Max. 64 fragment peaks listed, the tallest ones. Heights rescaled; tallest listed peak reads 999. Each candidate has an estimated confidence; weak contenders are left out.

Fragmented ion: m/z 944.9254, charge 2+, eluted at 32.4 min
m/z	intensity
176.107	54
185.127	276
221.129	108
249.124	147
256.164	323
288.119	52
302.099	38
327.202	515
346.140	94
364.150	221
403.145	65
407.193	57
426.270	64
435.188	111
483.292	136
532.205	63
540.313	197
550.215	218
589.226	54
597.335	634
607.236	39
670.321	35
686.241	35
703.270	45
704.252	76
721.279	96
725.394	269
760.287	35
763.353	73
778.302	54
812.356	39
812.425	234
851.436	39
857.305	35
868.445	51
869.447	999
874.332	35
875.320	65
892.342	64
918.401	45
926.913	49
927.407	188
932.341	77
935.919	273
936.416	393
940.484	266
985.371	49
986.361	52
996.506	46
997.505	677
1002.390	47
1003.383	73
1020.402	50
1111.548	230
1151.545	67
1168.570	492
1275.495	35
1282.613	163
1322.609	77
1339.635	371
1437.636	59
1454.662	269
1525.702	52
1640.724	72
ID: FTDADGNGNGAGSQGGGVAAR[Label:13C(6)15N(4)]
Confidence: 99%
Next best: none
Modified residues: a heavy SILAC label on R21
Molecular formula: C68[13C]6H115N23[15N]4O31
Calculated monoisotopic mass: 1887.8335 Da
Error: +1.5 ppm
Intensity explained: 94%
Bonds covered: 19 of 20
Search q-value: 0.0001
Protein: FI21236p1 (rump, Q9VHC7)
Taxon: Drosophila melanogaster
Ion assignments: 869.447 y10, 997.505 y12, 597.335 y7, 327.202 y3, 1168.570 y14, 936.416 prec-NH3++, 1339.635 y16, 256.164 y2, 185.127 y1, 935.919 prec-H2O++, 1454.662 y17, 725.394 y8, 940.484 y11, 812.425 y9, 1111.548 y13, 364.150 b3, 550.215 b5, 540.313 y6, 1282.613 y15, 249.124 b2, 483.292 y5, 435.188 b4, 221.129 a2, 721.279 b7, 346.140 b3-H2O, 1322.609 y16-NH3, 932.341 b10-NH3, 704.252 b7-NH3, 1003.383 b11-NH3, 763.353 y18++, 1640.724 y19, 1151.545 y14-NH3, 403.145 int TDAD, 875.320 b9-NH3, 892.342 b9, 426.270 y4, 532.205 b5-H2O, 1437.636 y17-NH3, 407.193 a4, 589.226 b6-H2O, 778.302 b8, 288.119 int TDA, 1525.702 y18, 1020.402 b11, 1002.390 b11-H2O, 703.270 b7-H2O, 812.356 y19-NH3++, 851.436 y10-H2O, 607.236 b6, 302.099 int DAD, 670.321 y16++, 760.287 b8-H2O, 1275.495 b14-NH3, 874.332 b9-H2O

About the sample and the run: This one is from Drosophila melanogaster. The sample: strain: S2R+; material: cells; silac mix: Hakai knockdown (heavy) vs lacZ control knockdown (light), forward. Digest: trypsin. Instrument and fragmentation method: Q Exactive Plus, HCD.